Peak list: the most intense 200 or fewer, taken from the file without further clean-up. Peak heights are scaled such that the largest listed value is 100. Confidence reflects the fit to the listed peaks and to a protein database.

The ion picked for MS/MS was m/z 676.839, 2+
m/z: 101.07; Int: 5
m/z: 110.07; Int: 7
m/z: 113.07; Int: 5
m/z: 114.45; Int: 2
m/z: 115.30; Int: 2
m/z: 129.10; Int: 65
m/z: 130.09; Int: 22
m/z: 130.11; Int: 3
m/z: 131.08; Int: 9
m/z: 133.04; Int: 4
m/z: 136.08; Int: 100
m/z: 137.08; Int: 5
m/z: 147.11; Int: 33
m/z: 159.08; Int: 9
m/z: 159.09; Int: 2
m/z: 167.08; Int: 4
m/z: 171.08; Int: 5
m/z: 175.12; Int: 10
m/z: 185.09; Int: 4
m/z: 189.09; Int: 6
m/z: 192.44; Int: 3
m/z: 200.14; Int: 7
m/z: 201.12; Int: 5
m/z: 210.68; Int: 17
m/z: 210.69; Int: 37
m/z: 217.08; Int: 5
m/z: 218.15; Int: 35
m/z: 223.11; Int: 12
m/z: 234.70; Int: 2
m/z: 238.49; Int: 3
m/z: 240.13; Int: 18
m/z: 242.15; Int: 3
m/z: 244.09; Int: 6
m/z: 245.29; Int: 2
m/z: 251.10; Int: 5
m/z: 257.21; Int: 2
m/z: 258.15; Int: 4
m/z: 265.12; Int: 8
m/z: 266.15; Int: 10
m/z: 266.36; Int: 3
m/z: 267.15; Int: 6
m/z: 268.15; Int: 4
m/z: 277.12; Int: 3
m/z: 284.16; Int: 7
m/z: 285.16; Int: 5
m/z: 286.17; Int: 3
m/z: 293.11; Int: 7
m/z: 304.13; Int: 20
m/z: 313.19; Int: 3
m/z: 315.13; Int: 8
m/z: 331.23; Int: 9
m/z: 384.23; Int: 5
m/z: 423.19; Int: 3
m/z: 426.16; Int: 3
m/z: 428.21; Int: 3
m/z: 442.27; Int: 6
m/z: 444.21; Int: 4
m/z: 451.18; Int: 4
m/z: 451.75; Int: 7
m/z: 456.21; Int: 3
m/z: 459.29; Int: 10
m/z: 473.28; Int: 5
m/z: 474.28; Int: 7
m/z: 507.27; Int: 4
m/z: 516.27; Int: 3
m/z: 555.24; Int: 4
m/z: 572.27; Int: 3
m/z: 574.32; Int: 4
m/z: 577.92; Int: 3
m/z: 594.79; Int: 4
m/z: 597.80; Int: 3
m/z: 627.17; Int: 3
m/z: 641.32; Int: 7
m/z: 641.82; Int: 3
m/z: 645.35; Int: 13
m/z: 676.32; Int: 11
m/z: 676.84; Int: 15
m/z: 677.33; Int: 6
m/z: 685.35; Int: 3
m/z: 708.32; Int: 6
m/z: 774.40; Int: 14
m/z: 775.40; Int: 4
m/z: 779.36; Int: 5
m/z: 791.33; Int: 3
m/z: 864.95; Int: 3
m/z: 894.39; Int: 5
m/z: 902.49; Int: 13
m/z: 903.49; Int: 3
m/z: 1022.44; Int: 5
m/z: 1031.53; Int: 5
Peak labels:
mz,ion
147.11,y1 +K
218.15,y2 +A
331.23,y3 +L
459.29,y4 +Q
574.32,y5 +D
645.35,y6 +A
774.40,y7 +E
902.49,y8 +K
451.75,y8++
1031.53,y9 +E
516.27,y9++
597.80,y10++ +Y
641.32,y11++ +S
159.08,b2 +AS
451.18,b4 +YE
708.32,b6 +KE
779.36,b7 +A
894.39,b8 +D
1022.44,b9 +Q
129.10,y1-H2O
130.09,y1-NH3
200.14,y2-H2O
201.12,y2-NH3
442.27,y4-NH3
507.27,y9-H2O++
304.13,b3-H2O
131.08,a2
423.19,a4
676.84,precursor++
223.11,SY-CO internal
240.13,EK-H2O internal
242.15,QL internal
244.09,DQ internal
251.10,SY internal
258.15,EK internal
265.12,YE-CO internal
293.11,YE internal
313.19,QLA internal
315.13,ADQ internal
428.21,ADQL internal
444.21,KEAD internal
101.07,immonium Q
136.08,immonium Y
130.11,y1-H2O isotope
137.08,immonium Y isotope
641.82,y11++ isotope
775.40,y7 isotope
903.49,y8 isotope
Best hit: ASYEKEADQLAK
Match probability: 99%
Modified residues: none; Calculated mass: 1351.6620 Da; Observed mass: 1351.663 Da; Residues whose order the peaks leave open: none

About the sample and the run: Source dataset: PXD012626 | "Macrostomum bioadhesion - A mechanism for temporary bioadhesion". Biological source: Macrostomum lignano. Experimental condition: strain: DV1. Enzyme: trypsin. Mass spectrometer Q Exactive, fragmentation HCD.